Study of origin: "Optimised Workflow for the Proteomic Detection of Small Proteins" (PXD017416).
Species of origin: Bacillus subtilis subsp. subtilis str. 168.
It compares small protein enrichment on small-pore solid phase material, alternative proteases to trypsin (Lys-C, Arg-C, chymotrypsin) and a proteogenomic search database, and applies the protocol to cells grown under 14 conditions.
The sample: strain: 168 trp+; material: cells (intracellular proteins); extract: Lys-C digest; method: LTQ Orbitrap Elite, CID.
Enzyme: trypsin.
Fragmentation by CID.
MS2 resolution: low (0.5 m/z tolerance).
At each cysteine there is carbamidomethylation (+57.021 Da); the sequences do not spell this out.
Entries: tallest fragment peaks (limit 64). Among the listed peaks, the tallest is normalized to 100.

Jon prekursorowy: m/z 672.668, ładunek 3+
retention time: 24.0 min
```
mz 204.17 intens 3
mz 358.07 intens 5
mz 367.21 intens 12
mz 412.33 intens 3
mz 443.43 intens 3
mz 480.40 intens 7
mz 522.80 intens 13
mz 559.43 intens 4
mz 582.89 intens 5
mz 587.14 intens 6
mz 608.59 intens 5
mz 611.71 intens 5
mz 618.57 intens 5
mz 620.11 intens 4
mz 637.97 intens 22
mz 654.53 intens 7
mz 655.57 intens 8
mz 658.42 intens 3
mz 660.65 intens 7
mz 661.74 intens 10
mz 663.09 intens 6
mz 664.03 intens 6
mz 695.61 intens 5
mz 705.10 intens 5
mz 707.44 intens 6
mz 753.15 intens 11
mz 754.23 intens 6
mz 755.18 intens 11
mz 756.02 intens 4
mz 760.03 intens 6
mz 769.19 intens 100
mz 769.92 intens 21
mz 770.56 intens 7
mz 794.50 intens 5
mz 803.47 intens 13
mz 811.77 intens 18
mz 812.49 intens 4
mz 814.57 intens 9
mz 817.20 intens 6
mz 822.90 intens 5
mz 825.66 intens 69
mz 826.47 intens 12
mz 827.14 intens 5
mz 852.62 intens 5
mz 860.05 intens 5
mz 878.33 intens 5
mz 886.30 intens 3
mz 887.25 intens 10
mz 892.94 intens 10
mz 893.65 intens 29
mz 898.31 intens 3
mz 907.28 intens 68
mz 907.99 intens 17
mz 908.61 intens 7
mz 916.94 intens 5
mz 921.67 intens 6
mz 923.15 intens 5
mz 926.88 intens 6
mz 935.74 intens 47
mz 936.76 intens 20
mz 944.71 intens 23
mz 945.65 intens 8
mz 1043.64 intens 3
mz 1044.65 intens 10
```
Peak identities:
204.17 y2
367.21 y3
480.40 y4
559.43 b4
582.89 b9++
753.15 y7
754.23 y7 M+1
769.19 b13++
825.66 b14++
852.62 y8
887.25 y15++
907.28 b15++
935.74 b16++
Leading candidate: SREWNRTAYVGSELYGK [99%]
Elemental formula: C89H134N26O28; Calculated monoisotopic mass: 2014.9861 Da; Matched intensity: 45%; Backbone bonds with an ion: 8 of 16; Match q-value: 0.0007; Protein match: D-3-phosphoglycerate dehydrogenase (serA, P35136); Organism: Bacillus subtilis